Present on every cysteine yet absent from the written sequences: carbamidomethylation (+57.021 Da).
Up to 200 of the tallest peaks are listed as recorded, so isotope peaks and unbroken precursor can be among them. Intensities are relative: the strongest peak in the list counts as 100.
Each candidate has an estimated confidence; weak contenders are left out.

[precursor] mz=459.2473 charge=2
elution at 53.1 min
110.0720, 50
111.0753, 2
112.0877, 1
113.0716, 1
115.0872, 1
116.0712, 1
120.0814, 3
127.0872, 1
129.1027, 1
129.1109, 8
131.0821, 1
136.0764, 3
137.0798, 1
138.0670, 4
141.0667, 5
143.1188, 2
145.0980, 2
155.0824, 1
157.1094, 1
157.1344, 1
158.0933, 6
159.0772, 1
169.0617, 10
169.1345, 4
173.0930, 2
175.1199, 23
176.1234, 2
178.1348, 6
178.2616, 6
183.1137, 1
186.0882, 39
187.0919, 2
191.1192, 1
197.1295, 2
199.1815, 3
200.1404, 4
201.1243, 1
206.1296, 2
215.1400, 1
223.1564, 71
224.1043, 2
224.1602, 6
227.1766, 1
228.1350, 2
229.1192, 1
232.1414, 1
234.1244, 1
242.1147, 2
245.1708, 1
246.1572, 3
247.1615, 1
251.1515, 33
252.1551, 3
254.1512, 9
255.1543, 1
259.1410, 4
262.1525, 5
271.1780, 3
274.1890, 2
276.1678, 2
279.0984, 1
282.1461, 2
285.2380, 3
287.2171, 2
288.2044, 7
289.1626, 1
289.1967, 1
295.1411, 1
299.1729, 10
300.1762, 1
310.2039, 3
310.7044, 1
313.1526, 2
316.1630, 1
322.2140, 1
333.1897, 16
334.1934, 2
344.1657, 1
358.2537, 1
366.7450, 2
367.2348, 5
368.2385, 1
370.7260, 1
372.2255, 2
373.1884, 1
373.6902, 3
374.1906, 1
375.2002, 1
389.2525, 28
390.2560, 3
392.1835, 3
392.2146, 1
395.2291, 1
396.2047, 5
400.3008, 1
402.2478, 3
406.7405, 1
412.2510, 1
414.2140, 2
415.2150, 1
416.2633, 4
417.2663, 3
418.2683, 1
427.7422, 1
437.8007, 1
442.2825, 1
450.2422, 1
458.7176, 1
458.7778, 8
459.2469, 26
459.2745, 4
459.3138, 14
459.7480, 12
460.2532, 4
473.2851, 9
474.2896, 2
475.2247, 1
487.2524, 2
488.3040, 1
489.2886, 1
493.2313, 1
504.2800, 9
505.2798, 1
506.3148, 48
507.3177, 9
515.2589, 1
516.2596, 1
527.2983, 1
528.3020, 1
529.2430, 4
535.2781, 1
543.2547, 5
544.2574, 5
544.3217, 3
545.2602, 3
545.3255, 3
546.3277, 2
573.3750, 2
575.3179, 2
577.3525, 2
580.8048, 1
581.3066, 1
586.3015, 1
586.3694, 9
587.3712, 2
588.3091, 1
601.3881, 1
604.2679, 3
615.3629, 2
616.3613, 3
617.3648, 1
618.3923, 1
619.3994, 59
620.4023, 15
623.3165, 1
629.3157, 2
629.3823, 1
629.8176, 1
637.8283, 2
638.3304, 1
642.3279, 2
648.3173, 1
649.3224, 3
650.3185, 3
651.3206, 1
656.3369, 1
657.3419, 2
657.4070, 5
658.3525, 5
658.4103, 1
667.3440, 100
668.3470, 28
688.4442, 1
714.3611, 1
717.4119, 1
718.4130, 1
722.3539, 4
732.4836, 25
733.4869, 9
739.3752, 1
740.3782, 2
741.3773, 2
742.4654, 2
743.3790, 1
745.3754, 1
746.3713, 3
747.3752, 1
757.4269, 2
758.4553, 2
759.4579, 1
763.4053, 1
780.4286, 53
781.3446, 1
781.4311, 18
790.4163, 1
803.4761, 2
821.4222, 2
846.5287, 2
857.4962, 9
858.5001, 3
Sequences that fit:
1. HIYDLTR (prob. 0.99)
Formula: C41H64N12O12
Precursor mass error: +3.7 ppm
Explained intensity: 48%
Backbone bonds with an ion: 6 of 6
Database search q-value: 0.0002
Annotated peaks: 667.3440: y5 | 223.1564: a2 | 780.4286: y6 | 110.0720: imm H | 251.1515: b2 | 668.3470: y5 13C | 389.2525: y3 | 459.2469: prec²⁺ | 175.1199: y1 | 781.4311: y6 13C | 459.7480: prec²⁺ 13C | 504.2800: y4 | 224.1602: a2 13C | 158.0933: y1-NH3 | 396.2047: b3-H2O | 460.2532: prec²⁺ 13C2 | 529.2430: b4 | 259.1410: y2-NH3 | 650.3185: y5-NH3 | 390.2560: y3 13C | 136.0764: imm Y | 392.1835: IYD internal | 252.1551: b2 13C | 197.1295: LT-H2O internal | 414.2140: b3 | 642.3279: b5 | 176.1234: y1 13C | 111.0753: imm H 13C | 372.2255: y3-NH3 | 276.1678: y2 | 487.2524: y4-NH3 | 112.0877: imm R-NH3 | 279.0984: YD internal | 743.3790: b6 | 157.1094: y1-H2O | 215.1400: LT internal | 493.2313: YDLT internal | 450.2422: prec-H2O²⁺ | 505.2798: y4 13C | 229.1192: DL internal | 201.1243: DL-CO internal | 651.3206: y5-NH3 13C | 763.4053: y6-NH3 | 415.2150: b3 13C
Further peaks fit a co-eluting peptide: RGEAELTAQGALR, 3+, precursor 457.92. Ions: 288.2044: y2 | 416.2633: y4 | 543.2547: b5 | 544.3217: y5 | 615.3629: y6 | 656.3369: b6

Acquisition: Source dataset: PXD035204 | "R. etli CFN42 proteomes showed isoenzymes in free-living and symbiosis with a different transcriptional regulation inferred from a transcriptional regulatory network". The sample analysed here came from Rhizobium etli CFN 42. Sample conditions: strain: CFN42; material: bacteroids from root nodules; setting: symbiosis with Phaseolus vulgaris; time: 18 days post-inoculation. The protease here was trypsin. The instrument was LTQ, and the fragmentation method was HCD.